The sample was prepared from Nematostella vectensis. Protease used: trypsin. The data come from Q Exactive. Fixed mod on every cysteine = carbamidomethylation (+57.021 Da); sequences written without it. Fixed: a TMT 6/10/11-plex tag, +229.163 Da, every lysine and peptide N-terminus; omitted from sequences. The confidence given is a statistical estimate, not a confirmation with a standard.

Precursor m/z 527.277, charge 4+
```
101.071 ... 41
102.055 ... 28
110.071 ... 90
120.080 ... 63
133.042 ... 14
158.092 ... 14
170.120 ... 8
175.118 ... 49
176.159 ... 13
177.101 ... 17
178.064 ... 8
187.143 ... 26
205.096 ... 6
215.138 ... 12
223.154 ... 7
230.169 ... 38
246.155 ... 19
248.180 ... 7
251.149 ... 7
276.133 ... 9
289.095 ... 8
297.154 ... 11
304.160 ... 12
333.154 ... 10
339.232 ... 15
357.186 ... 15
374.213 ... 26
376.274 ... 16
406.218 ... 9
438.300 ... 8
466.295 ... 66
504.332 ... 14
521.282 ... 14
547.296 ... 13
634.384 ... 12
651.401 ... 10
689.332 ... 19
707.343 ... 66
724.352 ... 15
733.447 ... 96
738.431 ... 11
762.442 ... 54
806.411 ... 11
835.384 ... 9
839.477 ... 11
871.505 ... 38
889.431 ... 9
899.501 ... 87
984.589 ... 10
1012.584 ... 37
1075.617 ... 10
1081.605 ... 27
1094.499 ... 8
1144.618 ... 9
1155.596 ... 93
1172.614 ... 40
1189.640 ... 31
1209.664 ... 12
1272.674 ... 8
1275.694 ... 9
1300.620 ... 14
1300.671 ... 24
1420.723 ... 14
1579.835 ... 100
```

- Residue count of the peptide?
  16 residues in total.

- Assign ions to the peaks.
  175.118 is y1, 246.155 is y2, 374.213 is y3, 521.282 is y4, 707.343 is y6, 806.411 is y7, 1094.499 is y9, 466.295 is b2, 634.384 is b4, 762.442 is b5, 899.501 is b6, 1012.584 is b7, 1172.614 is b8, 1300.671 is b9, 158.092 is y1-NH3, 357.186 is y3-NH3, 689.332 is y6-H2O, 1155.596 is b8-NH3, 339.232 is a1, 438.300 is a2, 871.505 is a6, 984.589 is a7, 1144.618 is a8, 1272.674 is a9, 177.101 is int(GF-CO), 205.096 is int(GF), 223.154 is int(HI-CO), 251.149 is int(HI), 276.133 is int(FQ), 289.095 is int(CQ), 297.154 is int(PAQ), 333.154 is int(GFQ), 547.296 is int(PAQHI), 101.071 is immonium Q, 102.055 is immonium E, 110.071 is immonium H, 120.080 is immonium F, 133.042 is immonium C(cam), 230.169 is whole tag

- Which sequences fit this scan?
  HVPAQHICQVEGFQAR [99%]

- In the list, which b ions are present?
  b2, b4, b5, b6, b7, b8 and b9.

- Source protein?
  SPC3 (NEMVEDRAFT_v1g129977, A7SSI6), residues 446 to 461.

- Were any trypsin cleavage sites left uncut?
  None were missed.

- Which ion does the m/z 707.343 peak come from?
  m/z 707.343 = y6; the last 6 residues (EGFQAR), charge 1+.